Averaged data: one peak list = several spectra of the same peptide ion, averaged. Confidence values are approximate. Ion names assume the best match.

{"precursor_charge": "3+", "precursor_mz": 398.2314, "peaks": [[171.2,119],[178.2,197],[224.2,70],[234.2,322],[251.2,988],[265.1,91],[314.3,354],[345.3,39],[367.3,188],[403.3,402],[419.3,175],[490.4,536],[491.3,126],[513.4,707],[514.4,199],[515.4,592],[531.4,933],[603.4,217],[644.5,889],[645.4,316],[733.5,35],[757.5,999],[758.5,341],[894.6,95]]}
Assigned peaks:
531.4 → y5+
644.5 → y6+
757.5 → y7+
894.6 → y8+
419.3 → b4-NH3+
645.4 → y6+ iso1
758.5 → y7+ iso1
Possible identities:
#1 NALHLLEAVGR (prob. 90%)
Modifications: none | Elemental formula: C52H89N17O15 | Intensity explained: 42% | Bond coverage: 4 of 10 | Residues whose order the peaks leave open: N1-L3, E7-R11

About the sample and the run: The biological source of the sample is Zea mays. The experiment used HCD for fragmentation. MS2 resolution: low (0.5 m/z tolerance).